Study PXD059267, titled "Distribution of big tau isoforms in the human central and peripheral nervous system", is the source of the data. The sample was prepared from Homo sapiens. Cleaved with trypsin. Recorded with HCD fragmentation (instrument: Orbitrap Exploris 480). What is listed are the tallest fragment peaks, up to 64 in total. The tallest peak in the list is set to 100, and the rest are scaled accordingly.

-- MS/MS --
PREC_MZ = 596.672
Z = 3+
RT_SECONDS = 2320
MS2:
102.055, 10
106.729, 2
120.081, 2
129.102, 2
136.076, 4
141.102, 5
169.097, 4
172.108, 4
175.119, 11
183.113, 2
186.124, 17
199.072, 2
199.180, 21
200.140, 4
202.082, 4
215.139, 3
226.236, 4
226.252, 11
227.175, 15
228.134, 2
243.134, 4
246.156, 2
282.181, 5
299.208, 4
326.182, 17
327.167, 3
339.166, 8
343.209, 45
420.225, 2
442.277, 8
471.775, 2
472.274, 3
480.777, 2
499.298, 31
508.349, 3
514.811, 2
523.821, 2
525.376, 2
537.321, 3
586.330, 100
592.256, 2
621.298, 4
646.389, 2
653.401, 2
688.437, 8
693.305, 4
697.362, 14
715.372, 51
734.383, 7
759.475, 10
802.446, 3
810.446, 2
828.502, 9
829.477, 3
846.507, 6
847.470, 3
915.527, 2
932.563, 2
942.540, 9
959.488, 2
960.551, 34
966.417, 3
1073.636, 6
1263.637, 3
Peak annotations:
586.330,y6
715.372,y7
343.209,y3
960.551,b8
499.298,y5
199.180,a2
326.182,y3-NH3
227.175,b2
697.362,y7-H2O
175.119,y1
102.055,Imm-E
759.475,b6
942.540,b8-H2O
828.502,b7-H2O
688.437,b5
442.277,y4
846.507,b7
1073.636,b9
141.102,internal PA-CO
169.097,internal PA
299.208,internal IK(+57.02)
172.108,y3++
243.134,internal LE
136.076,Imm-Y
202.082,internal SN
200.140,internal NL-CO
829.477,b7-NH3
537.321,b9++
1263.637,y12
215.139,internal LE-CO
508.349,b4-NH3
246.156,y2
228.134,internal NL
525.376,b4
480.777,b8++
420.225,internal K(+57.02)YA
471.775,b8-H2O++
810.446,y8-H2O
Likeliest peptide: LLIK(+57.02)YASNLESGVPAR
Certainty: 0.70
Competing matches: nothing close